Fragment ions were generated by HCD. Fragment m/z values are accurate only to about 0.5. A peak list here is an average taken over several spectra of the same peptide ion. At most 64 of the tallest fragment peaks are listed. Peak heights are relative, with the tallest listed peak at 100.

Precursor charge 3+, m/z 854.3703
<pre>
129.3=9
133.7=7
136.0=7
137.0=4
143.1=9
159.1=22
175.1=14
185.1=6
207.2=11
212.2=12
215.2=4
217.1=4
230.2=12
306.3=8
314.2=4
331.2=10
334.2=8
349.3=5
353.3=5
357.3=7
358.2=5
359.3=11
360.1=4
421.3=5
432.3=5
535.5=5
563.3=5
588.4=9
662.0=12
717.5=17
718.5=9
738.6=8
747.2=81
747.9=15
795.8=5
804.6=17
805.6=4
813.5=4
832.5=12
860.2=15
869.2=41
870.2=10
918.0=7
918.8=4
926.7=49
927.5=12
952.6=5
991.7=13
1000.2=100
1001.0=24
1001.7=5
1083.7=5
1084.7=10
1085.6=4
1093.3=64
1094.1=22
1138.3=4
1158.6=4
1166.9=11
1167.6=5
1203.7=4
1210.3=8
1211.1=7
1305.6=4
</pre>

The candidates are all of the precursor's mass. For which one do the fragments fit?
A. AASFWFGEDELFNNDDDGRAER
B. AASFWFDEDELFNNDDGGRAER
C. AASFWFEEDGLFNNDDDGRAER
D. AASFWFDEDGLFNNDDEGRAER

Answer D: AASFWFDEDGLFNNDDEGRAER. How many b and y ions match? 11 for A, 14 for B, 12 for C and 18 for D.

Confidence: 99%
Peak assignments: 143.1: b2; 159.1: imm(W); 175.1: y1; 212.2: b3-18; 230.2: b3; 349.3: a4; 357.3: y3-18; 359.3: b4-18 or y6^2+; 563.3: b5; 588.4: y5; 662.0: y11^2+; 717.5: y6; 747.2: y13^2+; 804.6: y14^2+; 832.5: y7; 860.2: y15-18^2+; 869.2: y15^2+; 926.7: y16^2+; 1000.2: y17^2+; 1093.3: y18^2+; 1166.9: y19^2+; 1210.3: y20^2+; 1305.6: y11-17